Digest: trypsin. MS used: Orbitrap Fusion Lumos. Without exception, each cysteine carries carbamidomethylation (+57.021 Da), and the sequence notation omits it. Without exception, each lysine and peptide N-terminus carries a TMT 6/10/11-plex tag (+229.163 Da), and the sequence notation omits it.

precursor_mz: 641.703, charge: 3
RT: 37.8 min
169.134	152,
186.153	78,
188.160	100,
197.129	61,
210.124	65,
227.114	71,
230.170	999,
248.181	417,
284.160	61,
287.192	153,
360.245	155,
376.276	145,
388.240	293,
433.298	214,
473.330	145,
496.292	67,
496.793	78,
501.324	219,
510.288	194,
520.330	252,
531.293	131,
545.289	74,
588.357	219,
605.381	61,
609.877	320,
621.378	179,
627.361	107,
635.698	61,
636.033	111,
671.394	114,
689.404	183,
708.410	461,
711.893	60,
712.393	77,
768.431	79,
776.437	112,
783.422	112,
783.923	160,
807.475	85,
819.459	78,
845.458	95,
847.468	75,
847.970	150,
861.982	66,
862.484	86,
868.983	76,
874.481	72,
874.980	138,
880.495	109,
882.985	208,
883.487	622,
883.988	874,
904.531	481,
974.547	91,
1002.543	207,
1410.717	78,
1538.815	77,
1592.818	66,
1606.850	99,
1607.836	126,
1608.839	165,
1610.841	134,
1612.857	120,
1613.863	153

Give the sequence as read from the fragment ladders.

With a charge of 3+, the precursor at m/z 641.703 amounts to 1922.087 Da as a neutral molecule.

Beginning at water plus a proton (19.018), read the y ions from the C-terminus:
y1 376.276: +357.258 = K(+229.16)
y2 433.298: +57.022 = G
y3 520.330: +87.032 = S
y4 621.378: +101.048 = T
y5 708.410: +87.032 = S
y6 807.475: +99.065 = V
y7 904.531: +97.056 = P
MH+ minus the last y ion: 1018.56 = a gap, left open

Beginning at a proton (1.007), read the b ions from the N-terminus:
b1 287.192: +286.185 = G with the terminal +229.16
b2 388.240: +101.048 = T
b3 501.324: +113.084 = L/I
b4 588.357: +87.033 = S
b5 689.404: +101.047 = T
b6 776.437: +87.033 = S

b 776.437 plus y 904.531 differs from the neutral mass plus two protons by 243.13 = a gap that may be R + S (this step gives no order)

Sequence with mass gaps: GTLSTS<243.13>PVSTSGK. Each L may be isoleucine.

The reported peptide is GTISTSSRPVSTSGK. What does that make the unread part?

243.13 = SR (calculated 243.133)
Its calculated mass is 1922.084 Da, and the precursor gives 1922.087.

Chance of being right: 99%
Peak labels: 376.276 = y1, 433.298 = y2, 520.330 = y3, 621.378 = y4, 708.410 = y5, 807.475 = y6, 904.531 = y7, 711.893 = y12++, 768.431 = y13++, 287.192 = b1, 388.240 = b2, 501.324 = b3, 588.357 = b4, 689.404 = b5, 776.437 = b6, 510.288 = b8++, 671.394 = b5-H2O, 845.458 = b7-H2O, 1002.543 = b8-NH3, 360.245 = a2, 473.330 = a3, 635.698 = precursor-H2O+++, 636.033 = precursor-NH3+++, 284.160 = internal PVS, 230.170 = whole tag, 712.393 = y12++ isotope